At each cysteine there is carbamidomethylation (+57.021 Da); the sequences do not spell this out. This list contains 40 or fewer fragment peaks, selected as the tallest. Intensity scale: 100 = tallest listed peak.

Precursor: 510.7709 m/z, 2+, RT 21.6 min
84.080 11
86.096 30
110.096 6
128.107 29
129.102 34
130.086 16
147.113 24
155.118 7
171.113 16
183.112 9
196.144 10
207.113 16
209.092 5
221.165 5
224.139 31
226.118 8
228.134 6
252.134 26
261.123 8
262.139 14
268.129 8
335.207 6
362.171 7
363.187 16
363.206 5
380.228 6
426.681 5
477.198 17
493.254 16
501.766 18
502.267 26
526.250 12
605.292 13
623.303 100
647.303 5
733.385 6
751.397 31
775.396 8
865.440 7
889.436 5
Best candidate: (+42.01)-LNKPYTDK - 90%
Elemental formula: C46H73N11O15 | Precursor mass error: -1.5 ppm
Marked peaks: 84.080: imm K-NH3, 86.096: imm L/I, 128.107: a(1), 129.102: y(1)-H2O, 130.086: y(1)-NH3, 147.113: y(1), 252.134: b(2)-H2O, 261.123: internal-PY, 262.139: y(2), 362.171: internal-PYT, 363.187: y(3), 380.228: b(3)-H2O, 477.198: internal-PYTD, 501.766: precursor-H2O 2+, 526.250: y(4), 605.292: y(5)-H2O, 623.303: y(5), 733.385: y(6)-H2O, 751.397: y(6), 865.440: y(7)

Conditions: The biological material was derived from Prevotella intermedia ATCC 25611 = DSM 20706. The peptides result from digestion with trypsin. Spectrometer: Orbitrap Fusion Lumos.